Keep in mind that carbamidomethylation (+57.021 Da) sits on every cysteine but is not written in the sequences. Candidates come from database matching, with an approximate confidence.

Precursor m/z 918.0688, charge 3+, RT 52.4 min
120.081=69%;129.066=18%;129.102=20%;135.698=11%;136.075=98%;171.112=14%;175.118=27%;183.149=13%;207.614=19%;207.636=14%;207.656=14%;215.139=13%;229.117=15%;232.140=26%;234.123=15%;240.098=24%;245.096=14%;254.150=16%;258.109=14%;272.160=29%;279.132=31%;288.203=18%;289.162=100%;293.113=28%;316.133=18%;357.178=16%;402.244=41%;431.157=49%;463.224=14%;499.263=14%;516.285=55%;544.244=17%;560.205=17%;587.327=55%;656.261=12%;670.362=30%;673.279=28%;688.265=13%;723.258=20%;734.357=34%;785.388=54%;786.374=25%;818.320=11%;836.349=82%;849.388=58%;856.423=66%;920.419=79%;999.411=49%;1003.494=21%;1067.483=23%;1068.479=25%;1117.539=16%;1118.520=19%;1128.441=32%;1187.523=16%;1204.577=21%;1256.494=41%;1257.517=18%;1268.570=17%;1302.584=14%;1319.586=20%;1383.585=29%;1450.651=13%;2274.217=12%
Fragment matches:
| m/z | ion |
|---|---|
| 120.081 | F immonium |
| 136.075 | Y immonium |
| 171.112 | int(IG) |
| 175.118 | y1 |
| 183.149 | a2 |
| 229.117 | int(LD) |
| 232.140 | y2 |
| 240.098 | int(EQ-H2O) |
| 258.109 | int(EQ) |
| 289.162 | y3 |
| 293.113 | int(EY) |
| 316.133 | int(PMS) |
| 357.178 | int(QLD) |
| 402.244 | y4 |
| 431.157 | int(PMSD) |
| 499.263 | y5-NH3 |
| 516.285 | y5 |
| 544.244 | b5 |
| 587.327 | y6 |
| 670.362 | y7-CH4SO |
| 673.279 | b6 |
| 723.258 | int(PMSDEY) |
| 734.357 | y7 |
| 785.388 | y8-CH4SO |
| 836.349 | b7 |
| 849.388 | y8 |
| 856.423 | y9-CH4SO |
| 920.419 | y9 |
| 999.411 | b8 |
| 1003.494 | y10-CH4SO |
| 1067.483 | y10 |
| 1068.479 | y10 M+1 |
| 1117.539 | y11-CH4SO |
| 1128.441 | b9 |
| 1256.494 | b10 |
| 1268.570 | y12 |
| 1319.586 | y13-CH4SO |
| 1383.585 | y13 |
Top hit: LPMSDEYYEQLDSNFADM[+15.9949]ANIGGR
Probability: 0.99
Other possibilities: none
Precursor error: +1.9 ppm
Backbone bonds with an ion: 18 of 23
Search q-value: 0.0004
Measured neutral mass: 2751.185 Da
Stretches of unproven order: L1-D5, S13-N14

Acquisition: Peptides were generated by digestion with trypsin. Measured on Q Exactive (HCD).